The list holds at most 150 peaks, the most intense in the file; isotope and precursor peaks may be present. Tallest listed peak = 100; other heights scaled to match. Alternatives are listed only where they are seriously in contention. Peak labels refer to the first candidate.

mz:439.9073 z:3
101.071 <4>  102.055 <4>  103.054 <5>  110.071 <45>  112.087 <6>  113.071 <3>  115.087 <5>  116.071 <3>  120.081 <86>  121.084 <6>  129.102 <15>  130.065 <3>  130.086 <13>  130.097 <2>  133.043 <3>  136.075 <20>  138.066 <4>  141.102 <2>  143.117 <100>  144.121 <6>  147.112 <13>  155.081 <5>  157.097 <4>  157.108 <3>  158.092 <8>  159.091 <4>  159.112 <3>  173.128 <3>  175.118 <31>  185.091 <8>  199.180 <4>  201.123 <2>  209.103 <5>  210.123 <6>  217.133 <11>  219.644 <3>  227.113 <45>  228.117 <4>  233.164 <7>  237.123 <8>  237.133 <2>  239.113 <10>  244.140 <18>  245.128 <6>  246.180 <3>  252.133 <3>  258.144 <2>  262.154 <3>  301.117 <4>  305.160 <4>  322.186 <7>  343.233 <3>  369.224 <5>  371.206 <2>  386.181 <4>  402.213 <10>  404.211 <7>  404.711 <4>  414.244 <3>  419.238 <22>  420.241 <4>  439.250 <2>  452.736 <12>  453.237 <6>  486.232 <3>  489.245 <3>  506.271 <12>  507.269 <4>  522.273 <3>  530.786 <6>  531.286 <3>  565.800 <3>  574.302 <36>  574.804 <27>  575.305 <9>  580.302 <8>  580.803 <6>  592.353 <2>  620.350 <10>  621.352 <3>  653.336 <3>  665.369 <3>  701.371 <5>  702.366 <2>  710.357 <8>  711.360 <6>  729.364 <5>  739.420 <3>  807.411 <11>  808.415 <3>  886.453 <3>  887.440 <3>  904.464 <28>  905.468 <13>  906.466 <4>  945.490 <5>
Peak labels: 175.118 y1 +R | 322.186 y2 +F | 419.238 y3 +P | 210.123 y3++ | 506.271 y4 +S | 653.336 y5 +F | 710.357 y6 +G | 807.411 y7 +P | 404.211 y7++ | 904.464 y8 +P | 452.736 y8++ | 530.786 y9++ +R | 574.302 y10++ +S | 258.144 b2 +[+57.0215]-IS | 414.244 b3 +R | 665.369 b6 +PPG | 157.108 y1-H2O | 158.092 y1-NH3 | 305.160 y2-NH3 | 402.213 y3-NH3 | 489.245 y4-NH3 | 245.128 y4-NH3++ | 886.453 y8-H2O | 887.440 y8-NH3 | 522.273 y9-NH3++ | 143.117 a1 | 155.081 int. PG | 157.097 int. SP-CO | 185.091 int. SP | 244.140 int. SR | 252.133 int. PPG | 486.232 int. PPGFS | 112.087 immonium R-NH3 | 120.081 immonium F | 121.084 immonium F M+1 | 144.121 a1 M+1 | 404.711 y7++ M+1 | 420.241 y3 M+1 | 453.237 y8++ M+1 | 507.269 y4 M+1 | 531.286 y9++ M+1 | 574.804 y10++ M+1 | 575.305 y10++ M+2 | 711.360 y6 M+1 | 808.415 y7 M+1 | 905.468 y8 M+1 | 906.466 y8 M+2
Best candidate: [+57.0215]-ISRPPGFSPFR - probable, 85%; alternatively none of these - outside chance, 15%
Modified residues: carbamidomethylation on the N-terminus
Formula: C61H92N18O15
Calculated monoisotopic mass: 1316.6990 Da
Precursor mass error: +0.8 ppm
Share of listed intensity explained: 63%
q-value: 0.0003
Measured neutral mass: 1316.700 Da

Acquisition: The sample material stems from Rattus norvegicus. Scent marks, urine or clitoral gland extracts diluted in 25 mM ammonium bicarbonate, in-solution trypsin digestion; nanoLC C18 (50 cm) 3-40% acetonitrile gradient, Q Exactive or Q Exactive HF, DDA top-10 HCD, label-free quantification. Recorded for this sample: method: nanoLC-MS/MS, data-dependent acquisition, label-free. Protein cleavage by trypsin.